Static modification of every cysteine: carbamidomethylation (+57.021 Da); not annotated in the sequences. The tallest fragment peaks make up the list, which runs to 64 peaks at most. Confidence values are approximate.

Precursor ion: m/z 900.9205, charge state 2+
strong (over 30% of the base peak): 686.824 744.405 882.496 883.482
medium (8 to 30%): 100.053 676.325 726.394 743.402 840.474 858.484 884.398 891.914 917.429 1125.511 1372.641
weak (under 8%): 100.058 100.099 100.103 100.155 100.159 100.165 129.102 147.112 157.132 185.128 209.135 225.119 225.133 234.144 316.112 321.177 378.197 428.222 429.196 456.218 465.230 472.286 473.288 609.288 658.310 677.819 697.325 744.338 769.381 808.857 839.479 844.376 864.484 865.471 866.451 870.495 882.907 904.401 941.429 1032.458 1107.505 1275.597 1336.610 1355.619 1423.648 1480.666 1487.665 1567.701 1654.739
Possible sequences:
1. IAEDPSRDGPSPNSGSSK [99%]
Chemical formula: C72H117N23O31 | Calculated mass: 1799.8286 Da | Share of listed intensity explained: 41% | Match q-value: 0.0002 | Source protein: Ryanodine receptor 2 (RYR2, Q92736) | Position in protein: 2353-2370 | Observed mass: 1799.826 Da | Residues whose order the peaks leave open: S6-R7, P10-S11, P12-N13
Ion assignments: 129.10: y(1)-H2O; 147.11: y(1); 157.13: a(2); 185.13: b(2); 234.14: y(2); 316.11: internal-AED; 321.18: y(3); 378.20: y(4); 429.20: b(4); 456.22: internal-DPSR; 465.23: y(5); 658.31: y(7)-H2O; 676.33: y(7); 677.82: y(14)-H2O²⁺; 686.82: y(14)²⁺; 744.34: y(15)²⁺; 769.38: b(7); 808.86: y(16)²⁺; 844.38: y(17)²⁺; 891.91: precursor-H2O²⁺; 917.43: y(10); 941.43: b(9); 1032.46: y(11); 1107.51: b(11)-H2O; 1125.51: b(11); 1275.60: y(13); 1336.61: b(13); 1355.62: y(14)-NH3; 1372.64: y(14); 1423.65: b(14); 1480.67: b(15); 1487.67: y(15); 1567.70: b(16); 1654.74: b(17)

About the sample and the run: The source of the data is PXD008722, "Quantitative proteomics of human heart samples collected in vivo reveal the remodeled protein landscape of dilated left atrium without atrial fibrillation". Origin (species): Homo sapiens. Sample conditions: material: right atrium biopsy; clinical group: mitral valve regurgitation; fraction: 9. The proteins underwent trypsin digestion. Note that the data were acquired on Q Exactive with HCD fragmentation.